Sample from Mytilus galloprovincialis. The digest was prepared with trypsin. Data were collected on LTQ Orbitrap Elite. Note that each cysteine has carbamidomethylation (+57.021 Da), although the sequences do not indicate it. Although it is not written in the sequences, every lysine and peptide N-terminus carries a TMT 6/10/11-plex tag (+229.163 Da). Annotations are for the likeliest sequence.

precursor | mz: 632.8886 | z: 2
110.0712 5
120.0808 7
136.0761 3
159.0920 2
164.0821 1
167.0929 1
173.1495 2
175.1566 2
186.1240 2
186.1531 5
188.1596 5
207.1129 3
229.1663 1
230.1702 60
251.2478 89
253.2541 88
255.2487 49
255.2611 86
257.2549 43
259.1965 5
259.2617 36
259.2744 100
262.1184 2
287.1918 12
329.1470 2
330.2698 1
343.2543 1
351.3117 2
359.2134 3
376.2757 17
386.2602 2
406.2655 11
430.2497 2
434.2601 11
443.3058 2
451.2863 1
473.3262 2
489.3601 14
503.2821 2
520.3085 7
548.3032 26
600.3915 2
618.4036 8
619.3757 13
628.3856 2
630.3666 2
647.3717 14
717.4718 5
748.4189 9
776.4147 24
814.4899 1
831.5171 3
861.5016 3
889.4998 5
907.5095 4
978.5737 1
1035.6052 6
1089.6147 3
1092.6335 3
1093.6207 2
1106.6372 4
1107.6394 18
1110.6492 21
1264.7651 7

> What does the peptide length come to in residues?
7 residues in total.

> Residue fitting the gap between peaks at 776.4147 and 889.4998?
The separation is 113.0851, consistent with leucine or isoleucine (L/I) at residue mass 113.0841.

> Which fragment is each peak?
120.0808: immonium F; 230.1702: cleaved tag; 259.1965: a1; 287.1918: b1; 376.2757: y1; 406.2655: a2; 434.2601: b2; 489.3601: y2; 520.3085: a3; 548.3032: b3; 600.3915: y3-H2O; 618.4036: y3; 619.3757: a4; 647.3717: b4; 717.4718: y4; 748.4189: a5; 776.4147: b5; 814.4899: y5-NH3; 831.5171: y5; 861.5016: a6; 889.4998: b6; 978.5737: y6; 1264.7651: parent

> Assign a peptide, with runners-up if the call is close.
1) GFNVELK	0.99